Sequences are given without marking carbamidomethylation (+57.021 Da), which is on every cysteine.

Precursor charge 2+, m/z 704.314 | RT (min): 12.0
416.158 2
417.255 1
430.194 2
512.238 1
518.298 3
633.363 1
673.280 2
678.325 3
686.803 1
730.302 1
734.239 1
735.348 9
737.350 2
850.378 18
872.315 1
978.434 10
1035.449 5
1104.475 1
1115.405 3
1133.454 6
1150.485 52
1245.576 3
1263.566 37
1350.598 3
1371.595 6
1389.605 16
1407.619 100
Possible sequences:
  GSIN(+0.98)GQDGCTLER (confidence 99%)
Chemical formula: C54H90N18O24S; Share of listed intensity explained: 87%; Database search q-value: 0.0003; Observed mass: 1406.613 Da
Peak assignments:
ion	m/z
p	1407.619
y10	1150.485
y11	1263.566
y7	850.378
y8	978.434
y6	735.348
y10-NH3	1133.454
y9	1035.449
y12	1350.598
y5	678.325
y4	518.298
b7	673.280
b5	430.194
b9-H2O	872.315
b11	1104.475
b8	730.302

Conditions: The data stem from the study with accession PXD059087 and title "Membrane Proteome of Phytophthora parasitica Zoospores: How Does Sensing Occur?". Organism(s): Phytophthora nicotianae. Experimental condition: material: zoospore flagella membrane fraction; time: zoospore stage; medium: V8 liquid medium, then 2% water agar for 7 days, zoospores released in water; extract: membrane-enriched (Mem-PER), SDS-PAGE gel band in-gel tryptic digest. Proteins were cut into peptides with trypsin. Data were collected on timsTOF Pro.